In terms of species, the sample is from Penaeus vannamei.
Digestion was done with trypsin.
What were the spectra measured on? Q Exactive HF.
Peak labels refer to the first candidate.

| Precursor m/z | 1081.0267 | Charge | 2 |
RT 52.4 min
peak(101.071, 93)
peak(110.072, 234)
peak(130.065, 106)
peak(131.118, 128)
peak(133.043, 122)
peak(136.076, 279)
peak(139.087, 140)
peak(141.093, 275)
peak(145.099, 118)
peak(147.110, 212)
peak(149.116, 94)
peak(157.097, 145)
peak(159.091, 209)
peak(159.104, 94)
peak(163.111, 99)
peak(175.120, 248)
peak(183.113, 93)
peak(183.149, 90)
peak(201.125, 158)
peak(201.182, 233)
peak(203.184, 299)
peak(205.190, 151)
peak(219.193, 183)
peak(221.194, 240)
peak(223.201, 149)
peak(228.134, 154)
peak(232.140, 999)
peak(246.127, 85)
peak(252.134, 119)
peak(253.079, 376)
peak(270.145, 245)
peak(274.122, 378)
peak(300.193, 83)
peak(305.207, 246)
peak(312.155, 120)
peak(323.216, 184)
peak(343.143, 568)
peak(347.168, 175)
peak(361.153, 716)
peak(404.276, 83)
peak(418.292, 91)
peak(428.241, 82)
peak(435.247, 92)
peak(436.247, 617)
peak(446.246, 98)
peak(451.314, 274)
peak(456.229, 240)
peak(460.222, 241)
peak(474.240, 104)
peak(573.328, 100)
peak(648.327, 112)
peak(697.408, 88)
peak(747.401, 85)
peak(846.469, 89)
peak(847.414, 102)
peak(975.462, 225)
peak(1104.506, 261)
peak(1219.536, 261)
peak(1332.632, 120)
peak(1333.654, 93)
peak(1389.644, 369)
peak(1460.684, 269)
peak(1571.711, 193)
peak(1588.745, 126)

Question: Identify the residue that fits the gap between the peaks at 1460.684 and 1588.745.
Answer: Observed difference: 128.061. Matching residue: glutamine (Q). Residue mass: 128.059.

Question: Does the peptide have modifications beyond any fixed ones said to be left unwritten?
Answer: Reportable modification: yes; carbamidomethylation on C2 and carbamidomethylation on C15.

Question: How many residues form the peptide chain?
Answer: Its length is 20 residues.

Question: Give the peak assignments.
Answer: 175.120 y1, 232.140 y2, 347.168 y3, 573.328 y5, 847.414 y7, 975.462 y9, 1104.506 y10, 1219.536 y11, 1332.632 y12, 1389.644 y13, 1460.684 y14, 1588.745 y15, 274.122 b2, 361.153 b3, 474.240 b4, 343.143 b3-H2O, 456.229 b4-H2O, 1571.711 b15-NH3, 246.127 a2, 446.246 a4, 183.113 int. SL-H2O, 201.125 int. SL, 228.134 int. VQ, 300.193 int. SLV, 460.222 int. C[Carbamidomethyl]SLV, 101.071 imm Q, 133.043 imm C(cam)

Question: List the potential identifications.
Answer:
* IC[Carbamidomethyl]SLVQAGIDEGANC[Carbamidomethyl]ILDGR (99%)

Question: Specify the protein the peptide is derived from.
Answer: Probable methylmalonate-semialdehyde/malonate-semialdehyde dehydrogenase [acylating], mitochondrial (C7M84_007473, A0A423TC54), residues 392 to 411.

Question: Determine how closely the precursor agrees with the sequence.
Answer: We calculate m/z 1081.0224, so the error is +3.9 ppm.

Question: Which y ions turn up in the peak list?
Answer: y1, y2, y3, y5, y7, y9, y10, y11, y12, y13, y14 and y15.